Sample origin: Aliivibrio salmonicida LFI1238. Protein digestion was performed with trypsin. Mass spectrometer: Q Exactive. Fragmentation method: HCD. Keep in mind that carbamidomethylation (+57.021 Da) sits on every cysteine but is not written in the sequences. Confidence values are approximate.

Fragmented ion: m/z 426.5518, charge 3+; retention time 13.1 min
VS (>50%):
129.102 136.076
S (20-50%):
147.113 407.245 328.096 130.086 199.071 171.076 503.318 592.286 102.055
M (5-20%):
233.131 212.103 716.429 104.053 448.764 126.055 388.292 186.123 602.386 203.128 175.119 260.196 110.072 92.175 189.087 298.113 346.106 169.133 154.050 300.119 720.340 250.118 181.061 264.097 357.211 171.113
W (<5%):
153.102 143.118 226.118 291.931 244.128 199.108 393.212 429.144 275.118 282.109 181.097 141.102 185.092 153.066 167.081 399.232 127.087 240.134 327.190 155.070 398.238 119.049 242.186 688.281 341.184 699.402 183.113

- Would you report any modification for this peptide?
  Yes, namely oxidation on M3.

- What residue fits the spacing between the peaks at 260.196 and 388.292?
  The interval measures 128.096 and matches lysine (K), residue mass 128.095.

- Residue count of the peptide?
  Peptide length = 11 residues.

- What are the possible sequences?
  ESM[+15.9949]TPNVDKIK
P(correct): 0.99

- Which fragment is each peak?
  102.055 = a1, 104.053 = imm. M, 129.102 = y1-H2O, 130.086 = y1-NH3, 147.113 = y1, 189.087 = a2, 199.071 = b2-H2O, 242.186 = y2-H2O, 260.196 = y2, 300.119 = b3-CH4SO, 346.106 = b3-H2O, 357.211 = DKI internal, 388.292 = y3, 398.238 = y7-H2O 2+, 407.245 = y7 2+, 448.764 = y8-H2O 2+, 503.318 = y4, 602.386 = y5, 699.402 = y6-NH3, 716.429 = y6

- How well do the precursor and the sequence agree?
  Calculation gives m/z 426.5517, hence an error of +0.2 ppm.

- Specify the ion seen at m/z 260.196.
  m/z 260.196 is y2: the last 2 residues (IK), charge 1+.

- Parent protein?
  Bacterial extracellular solute-binding protein (VSAL_II0445, B6ER69), residues 22 to 32.

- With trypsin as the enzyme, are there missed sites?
  1, on the C-terminal side of K9.